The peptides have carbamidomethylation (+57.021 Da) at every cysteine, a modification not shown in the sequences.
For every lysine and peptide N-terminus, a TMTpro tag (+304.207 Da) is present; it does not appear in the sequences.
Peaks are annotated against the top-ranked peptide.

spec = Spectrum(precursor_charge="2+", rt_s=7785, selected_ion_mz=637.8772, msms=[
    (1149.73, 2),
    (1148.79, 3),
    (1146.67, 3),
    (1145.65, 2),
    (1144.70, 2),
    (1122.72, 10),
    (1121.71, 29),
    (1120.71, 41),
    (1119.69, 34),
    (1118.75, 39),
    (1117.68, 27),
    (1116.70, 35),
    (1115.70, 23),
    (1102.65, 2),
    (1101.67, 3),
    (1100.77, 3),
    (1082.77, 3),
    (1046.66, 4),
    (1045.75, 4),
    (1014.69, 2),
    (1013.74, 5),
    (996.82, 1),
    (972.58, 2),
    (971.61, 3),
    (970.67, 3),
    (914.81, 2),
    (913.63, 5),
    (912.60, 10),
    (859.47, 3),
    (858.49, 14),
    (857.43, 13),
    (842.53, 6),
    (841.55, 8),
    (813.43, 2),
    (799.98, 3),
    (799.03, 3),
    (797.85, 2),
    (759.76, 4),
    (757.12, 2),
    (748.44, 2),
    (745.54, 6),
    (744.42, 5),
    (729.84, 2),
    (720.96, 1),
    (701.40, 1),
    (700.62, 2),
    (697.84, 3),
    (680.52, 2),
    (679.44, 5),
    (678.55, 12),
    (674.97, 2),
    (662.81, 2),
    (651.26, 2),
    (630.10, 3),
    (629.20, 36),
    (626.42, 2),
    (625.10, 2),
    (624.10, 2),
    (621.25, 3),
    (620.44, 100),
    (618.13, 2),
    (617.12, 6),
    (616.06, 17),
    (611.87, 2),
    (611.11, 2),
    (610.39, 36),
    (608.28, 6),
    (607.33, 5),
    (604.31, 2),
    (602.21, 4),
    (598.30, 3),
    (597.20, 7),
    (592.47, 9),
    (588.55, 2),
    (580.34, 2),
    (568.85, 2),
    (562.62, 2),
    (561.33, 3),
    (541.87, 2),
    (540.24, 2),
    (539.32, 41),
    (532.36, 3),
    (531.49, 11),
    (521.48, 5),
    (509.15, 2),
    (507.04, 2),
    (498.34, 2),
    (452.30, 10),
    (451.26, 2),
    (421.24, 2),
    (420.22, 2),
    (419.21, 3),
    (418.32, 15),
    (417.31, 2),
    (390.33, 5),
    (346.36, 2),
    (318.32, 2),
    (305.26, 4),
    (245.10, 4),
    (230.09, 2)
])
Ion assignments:
p-H2O^2+ 629.20
b1 418.32
y7 857.43
b3 678.55
b2 531.49
b5 912.60
b4 841.55
y5 597.20
b5 isotope 913.63
b3 isotope 679.44
b6 1013.74
y6 744.42
a1 390.33
b7-H2O 1082.77
y5 isotope 598.30
b1 isotope 419.21
b7 1100.77
b2 isotope 532.36
b6 isotope 1014.69
y4-NH3 417.31
Top candidate: LLFYATSR
Estimated confidence: high
Modifications: only the fixed ones; Formula: C54[13C]7H96N12[15N]2O15; Mass error: +3.4 ppm; Intensity explained: 20%; Cleavages seen: 7 of 7; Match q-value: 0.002; Source protein: Zinc finger CCCH-type antiviral protein 1 (ZC3HAV1, Q7Z2W4); Species: Homo sapiens; Measured neutral mass: 1273.740 Da; Order taken from the database: none

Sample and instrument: The material is from Homo sapiens. Sample conditions: strain: HEK293A; material: cells; extract: streptavidin pulldown of biotinylated proteins; multiplexed conditions: Galphaq(Q209L)-TurboID, Galphaq(wild type)-TurboID, TurboID-CaaX control. The proteins underwent trypsin digestion. Measured on Orbitrap Fusion (CID). Expect fragment mass errors of up to 0.5 m/z.